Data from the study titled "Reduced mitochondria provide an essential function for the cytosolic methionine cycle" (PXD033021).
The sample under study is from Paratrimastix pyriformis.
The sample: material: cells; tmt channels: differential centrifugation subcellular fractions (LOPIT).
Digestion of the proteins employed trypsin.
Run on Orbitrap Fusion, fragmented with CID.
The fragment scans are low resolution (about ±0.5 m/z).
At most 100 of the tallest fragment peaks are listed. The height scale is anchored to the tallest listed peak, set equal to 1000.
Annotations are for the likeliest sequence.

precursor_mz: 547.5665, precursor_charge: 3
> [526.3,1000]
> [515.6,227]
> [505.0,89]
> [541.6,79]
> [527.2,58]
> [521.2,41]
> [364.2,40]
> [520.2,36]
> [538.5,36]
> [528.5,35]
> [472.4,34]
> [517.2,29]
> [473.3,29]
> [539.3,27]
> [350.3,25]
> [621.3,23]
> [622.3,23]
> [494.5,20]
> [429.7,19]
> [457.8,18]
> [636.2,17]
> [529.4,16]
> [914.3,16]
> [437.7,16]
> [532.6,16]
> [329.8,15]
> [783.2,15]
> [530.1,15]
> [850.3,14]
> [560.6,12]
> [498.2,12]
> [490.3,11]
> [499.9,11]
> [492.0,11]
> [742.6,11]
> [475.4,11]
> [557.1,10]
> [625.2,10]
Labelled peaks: [(521.2, "y4"), (526.3, "y8++"), (364.2, "b4++"), (517.2, "y8-H2O++"), (541.6, "parent-H2O+++")]
Candidate: (tmt)-NM(ox)VHMM(ox)DEC(cam)GR - medium or (tmt)-NM(ox)VHM(ox)MDEC(cam)GR - very low
The peaks do not settle the modification site.
Protein: NAD(P) transhydrogenase, mitochondrial (PAPYR_8461, B0F474) | Location: 871-881 | Organism: Paratrimastix pyriformis